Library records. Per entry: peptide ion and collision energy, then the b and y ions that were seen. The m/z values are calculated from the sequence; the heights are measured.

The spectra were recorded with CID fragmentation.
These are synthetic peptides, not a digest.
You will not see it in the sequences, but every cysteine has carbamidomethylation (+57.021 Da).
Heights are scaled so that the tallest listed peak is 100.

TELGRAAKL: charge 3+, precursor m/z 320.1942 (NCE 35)
364.74   100 = y7^2+
231.10   15 = b2
429.26   15 = y8^2+
308.20   11 = y6^2+
314.67   6 = b6^2+

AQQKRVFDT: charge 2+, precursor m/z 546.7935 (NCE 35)
487.26   100 = b8^2+
893.48   20 = y7
429.75   17 = b7^2+
447.25   15 = y7^2+
637.33   14 = y5
765.43   14 = y6
200.10   13 = b2
711.43   9 = b6
481.23   7 = y4
511.27   7 = y8^2+
612.36   6 = b5
235.09   5 = y2
858.49   5 = b7
306.68   4 = b5^2+
328.16   4 = b3
382.16   4 = y3
228.63   3 = b4^2+
356.22   2 = b6^2+
456.26   2 = b4
973.52   2 = b8

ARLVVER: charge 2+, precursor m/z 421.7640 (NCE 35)
668.41   100 = b6
175.12   74 = y1
615.38   70 = y5
502.30   36 = y4
539.37   35 = b5
403.23   31 = y3
228.15   17 = b2
440.30   16 = b4
386.25   15 = y6^2+
341.23   9 = b3
304.16   8 = y2
251.65   4 = y4^2+
270.19   2 = b5^2+
308.19   2 = y5^2+
334.71   1 = b6^2+

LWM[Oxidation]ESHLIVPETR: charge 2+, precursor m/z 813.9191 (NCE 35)
502.26   100 = y4
1125.58   75 = b9
601.33   58 = y5
1026.51   50 = b8
714.41   46 = y6
913.42   36 = b7
827.50   28 = y7
664.34   26 = y11^2+
276.17   21 = y2
726.86   20 = b12^2+
757.38   18 = y12^2+
964.56   14 = y8
1051.59   14 = y9
447.21   13 = b3
800.34   13 = b6
1351.67   13 = b11
676.34   11 = b11^2+
663.28   9 = b5
563.29   7 = b9^2+
1452.72   7 = b12
400.67   5 = b6^2+
1180.63   5 = y10
405.21   4 = y3
482.78   4 = y8^2+
526.30   4 = y9^2+
590.82   4 = y10^2+
611.82   4 = b10^2+
1327.67   4 = y11
357.71   3 = y6^2+
457.22   3 = b7^2+
513.76   3 = b8^2+
576.25   3 = b4
414.25   1 = y7^2+

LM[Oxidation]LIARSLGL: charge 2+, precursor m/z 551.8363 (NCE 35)
842.55   100 = y8
616.38   55 = y6
729.46   49 = y7
486.29   38 = b9^2+
374.21   35 = b3
261.13   32 = b2
914.55   31 = b8
457.78   29 = b8^2+
487.29   19 = b4
495.29   19 = y9^2+
401.24   14 = b7^2+
801.47   13 = b7
545.34   10 = y5
714.43   9 = b6
189.12   8 = y2
971.57   7 = b9
389.24   4 = y4
302.21   3 = y3
421.78   3 = y8^2+
989.58   3 = y9
357.72   2 = b6^2+
558.33   2 = b5

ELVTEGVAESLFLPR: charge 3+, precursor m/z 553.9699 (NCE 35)
532.32   100 = y4
544.81   45 = y10^2+
385.26   29 = y3
272.17   19 = y2
659.85   19 = y12^2+
645.41   17 = y5
466.76   16 = y8^2+
516.30   15 = y9^2+
609.33   11 = y11^2+
709.39   11 = y13^2+
342.20   10 = b3
629.31   9 = b6
732.44   9 = y6
728.38   8 = b7
572.29   6 = b5
243.13   5 = b2
431.25   5 = y7^2+
175.12   4 = y1
799.42   4 = b8
932.52   4 = y8
1015.49   4 = b10
366.72   3 = y6^2+
765.93   3 = y14^2+
861.48   3 = y7
1128.58   3 = b11
266.67   2 = y4^2+
323.21   2 = y5^2+
443.25   2 = b4
928.46   2 = b9
1275.65   1 = b12

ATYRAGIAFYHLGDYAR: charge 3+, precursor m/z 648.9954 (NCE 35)
581.27   100 = y5
626.32   81 = b11^2+
694.35   72 = y6
1114.57   48 = b10
682.86   46 = b12^2+
768.88   46 = b14^2+
409.22   38 = y3
831.41   34 = y7
951.50   29 = b9
416.21   28 = y7^2+
804.44   16 = b8
885.93   12 = b16^2+
497.74   10 = y8^2+
711.37   10 = b13^2+
524.25   8 = y4
994.47   8 = y8
733.40   7 = b7
850.41   7 = b15^2+
571.27   6 = y9^2+
805.42   5 = y14^2+
886.95   5 = y15^2+
606.79   4 = y10^2+
402.72   3 = b8^2+
476.26   3 = b9^2+
492.26   3 = b4
563.29   3 = b5
620.32   3 = b6
557.79   2 = b10^2+
727.36   2 = y13^2+
1141.54   2 = y9
691.85   1 = y12^2+
1251.63   1 = b11

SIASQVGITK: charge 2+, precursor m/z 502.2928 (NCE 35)
803.46   100 = y8
732.43   23 = y7
201.12   21 = b2
418.27   11 = y4
402.23   10 = y8^2+
248.16   9 = y2
756.43   9 = b8
517.33   8 = y5
272.16   7 = b3
586.32   5 = b6
645.39   5 = y6
361.24   4 = y3
487.25   4 = b5
643.34   3 = b7
857.47   3 = b9
359.19   2 = b4
458.78   2 = y9^2+

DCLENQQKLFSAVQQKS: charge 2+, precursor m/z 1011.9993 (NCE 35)
954.49   100 = y16^2+
747.40   36 = y7
894.47   35 = y8
1276.60   35 = b10
1129.53   29 = b9
895.43   25 = b15^2+
1533.74   24 = b13
753.41   22 = y13^2+
1135.65   18 = y10
888.35   16 = b7
760.29   15 = b6
874.47   14 = y15^2+
589.33   13 = y5
1661.80   12 = b14
490.26   11 = y4
660.37   11 = y6
1434.67   11 = b12
1263.71   10 = y11
817.93   9 = y14^2+
1505.81   9 = y13
1363.63   8 = b11
518.19   7 = b4
632.23   7 = b5
959.48   7 = b16^2+
1016.45   7 = b8
1391.76   6 = y12
1789.85   5 = b15
389.15   4 = b3
362.20   3 = y3
767.37   3 = b13^2+
1634.85   3 = y14
717.84   2 = b12^2+
831.40   2 = b14^2+

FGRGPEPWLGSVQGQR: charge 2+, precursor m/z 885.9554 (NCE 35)
1127.60   100 = y10
644.32   64 = b6
844.46   34 = y8
1410.71   22 = y13
731.38   21 = y7
1411.71   20 = b13
1040.53   12 = b9
812.42   11 = y15^2+
1596.79   11 = b15
361.20   9 = b3
783.91   9 = y14^2+
1353.69   8 = y12
741.37   7 = b7
927.45   7 = b8
674.36   6 = y6
1097.55   6 = b10
1256.64   6 = y11
1283.65   6 = b12
515.27   4 = b5
587.33   4 = y5
628.82   4 = y11^2+
798.90   4 = b15^2+
1030.54   4 = y9
1184.58   4 = b11
360.20   3 = y3
418.22   3 = b4
488.26   3 = y4
564.30   3 = y10^2+
734.87   3 = b14^2+
1468.73   3 = b14
549.28   2 = b10^2+
592.80   2 = b11^2+
642.33   2 = b12^2+
677.35   2 = y12^2+
705.86   2 = y13^2+
706.36   2 = b13^2+

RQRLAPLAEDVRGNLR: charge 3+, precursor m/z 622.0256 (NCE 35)
357.72   100 = y6^2+
575.82   21 = b10^2+
854.48   11 = y15^2+
1150.63   11 = b10
790.46   10 = y14^2+
845.48   10 = b15^2+
712.40   8 = y13^2+
459.27   7 = y4
415.24   6 = y7^2+
518.31   5 = b9^2+
714.44   5 = y6
655.86   3 = y12^2+
703.40   2 = b12^2+
829.46   2 = y7
1035.61   2 = b9
554.35   1 = b4
788.94   1 = b14^2+

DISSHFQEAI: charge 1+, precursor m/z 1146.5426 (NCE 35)
1015.45   100 = b9
944.41   68 = b8
815.37   31 = b7
687.31   30 = b6
918.43   12 = y8
1031.52   10 = y9
744.37   9 = y6
540.24   8 = b5
831.40   7 = y7
607.31   1 = y5